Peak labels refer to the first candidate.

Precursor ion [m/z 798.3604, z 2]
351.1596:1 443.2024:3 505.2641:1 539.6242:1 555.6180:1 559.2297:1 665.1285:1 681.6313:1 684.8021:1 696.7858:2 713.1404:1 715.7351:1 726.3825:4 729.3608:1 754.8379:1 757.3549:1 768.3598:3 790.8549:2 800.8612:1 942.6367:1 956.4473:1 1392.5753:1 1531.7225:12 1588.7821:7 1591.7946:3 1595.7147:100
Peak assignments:
351.1596 y3 +M[Oxidation]KG
443.2024 b4
726.3825 b7 +IAV
956.4473 b9 +DD
1392.5753 b13
696.7858 b13++
Best match: NRGDIAVDDASMM[Oxidation]KG - leaning or NRGDIAVDDASM[Oxidation]MKG - doubtful
The peaks do not settle the modification site.
Protein match: NADH-quinone oxidoreductase subunit K (nuoK, B8GWU1)
Residues: 87-101
Precursor neutral mass: 1594.706 Da

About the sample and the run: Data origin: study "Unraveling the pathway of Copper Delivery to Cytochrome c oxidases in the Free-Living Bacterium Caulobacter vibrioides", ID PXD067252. The sample is from Caulobacter vibrioides NA1000. Recorded for this sample: strain: NA1000; material: whole cells. The peptides come from proteins digested with trypsin. Measured on timsTOF Pro.